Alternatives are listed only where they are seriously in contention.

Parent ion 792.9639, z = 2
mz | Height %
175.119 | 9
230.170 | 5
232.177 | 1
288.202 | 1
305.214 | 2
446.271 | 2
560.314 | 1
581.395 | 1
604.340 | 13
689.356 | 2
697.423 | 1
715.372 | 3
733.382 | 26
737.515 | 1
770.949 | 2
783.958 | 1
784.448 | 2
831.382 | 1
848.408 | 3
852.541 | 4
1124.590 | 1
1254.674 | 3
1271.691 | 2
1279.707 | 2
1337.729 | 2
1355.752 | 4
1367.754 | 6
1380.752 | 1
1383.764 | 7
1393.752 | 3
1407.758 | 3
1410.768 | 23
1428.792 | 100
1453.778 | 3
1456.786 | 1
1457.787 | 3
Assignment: (+304.21)-K(+304.21)DEGTGTLR
Certainty: firm, 99%
Mass error: +0.3 ppm
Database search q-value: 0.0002
Stretches of unproven order: G4-T5, G6-T7
Assignments: 733.382 [y7]; 604.340 [y6]; 175.119 [y1]; 852.541 [b2]; 848.408 [y8]; 715.372 [y7-H2O]; 784.448 [prec-NH3(2+)]; 446.271 [y4]; 305.214 [tag ion]; 1279.707 [b7-H2O]; 831.382 [y8-NH3]; 288.202 [y2]; 783.958 [prec-H2O(2+)]; 737.515 [b1]

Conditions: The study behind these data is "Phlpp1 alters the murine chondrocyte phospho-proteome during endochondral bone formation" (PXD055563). This one is from Mus musculus. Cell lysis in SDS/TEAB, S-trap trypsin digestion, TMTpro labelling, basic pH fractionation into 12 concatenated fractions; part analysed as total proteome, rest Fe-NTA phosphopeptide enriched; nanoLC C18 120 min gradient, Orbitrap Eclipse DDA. The sample: material: chondrocytes; extract: total protein (unenriched); fraction: 03. Proteins were cut into peptides with trypsin.